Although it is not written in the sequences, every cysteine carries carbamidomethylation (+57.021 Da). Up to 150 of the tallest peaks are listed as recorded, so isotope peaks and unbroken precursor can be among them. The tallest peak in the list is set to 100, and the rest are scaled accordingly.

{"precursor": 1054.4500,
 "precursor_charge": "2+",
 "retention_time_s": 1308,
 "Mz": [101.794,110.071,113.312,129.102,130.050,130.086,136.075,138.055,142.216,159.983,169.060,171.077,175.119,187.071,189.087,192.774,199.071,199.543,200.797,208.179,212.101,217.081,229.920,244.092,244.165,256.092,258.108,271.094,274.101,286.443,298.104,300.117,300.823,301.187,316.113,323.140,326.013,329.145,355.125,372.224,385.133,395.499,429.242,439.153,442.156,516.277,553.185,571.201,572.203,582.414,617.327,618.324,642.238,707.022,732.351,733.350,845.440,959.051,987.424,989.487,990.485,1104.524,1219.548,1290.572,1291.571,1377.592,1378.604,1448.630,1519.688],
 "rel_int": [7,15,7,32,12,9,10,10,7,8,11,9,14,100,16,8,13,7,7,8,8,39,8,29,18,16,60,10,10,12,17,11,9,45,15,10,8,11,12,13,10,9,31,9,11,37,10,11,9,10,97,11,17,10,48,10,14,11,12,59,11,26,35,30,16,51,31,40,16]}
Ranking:
  SEGEGEAASADDGSLN[Deamidated]TSGAGPK [99%]
Elemental formula: C82H130N24O41; Theoretical neutral mass: 2106.8825 Da; Precursor error: +1.4 ppm; Protein: BRISC and BRCA1-A complex member 1 (BABAM1, Q9NWV8); Position in protein: 49-71; Organism: Homo sapiens; Measured neutral mass: 2106.885 Da; Order taken from the database: S1-E2, E4-E6, G13-S14, P22-K23
Assignments:
ion	m/z
y1-H2O+	129.102
y1-NH3+	130.086
internal-EG-H2O	169.060
internal-EG	187.071
a2+	189.087
b2-H2O+	199.071
b2+	217.081
internal-GEG	244.092
y2+	244.165
b3-H2O+	256.092
internal-GEA	258.108
b3+	274.101
internal-EGE-H2O	298.104
y3+	301.187
internal-EGE	316.113
internal-GEAA	329.145
y4+	372.224
b4-H2O+	385.133
y5+	429.242
b5-H2O+	442.156
y6+	516.277
b6-H2O+	571.201
y7+	617.327
y7+ iso1	618.324
b7-H2O+	642.238
y8+	732.351
y8+ iso1	733.350
y9+	845.440
y11+	989.487
y11+ iso1	990.485
y12+	1104.524
y13+	1219.548
y14+	1290.572
y14+ iso1	1291.571
y15+	1377.592
y15+ iso1	1378.604
y16+	1448.630
y17+	1519.688

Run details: Origin (species): Homo sapiens. Conditions of this sample: material: peripheral blood mononuclear cells; treatment: inflammatory stimulation plus dexamethasone; extract: nuclear proteins; method: Q Exactive LC-MS/MS. The digesting enzyme was trypsin. These are HCD spectra.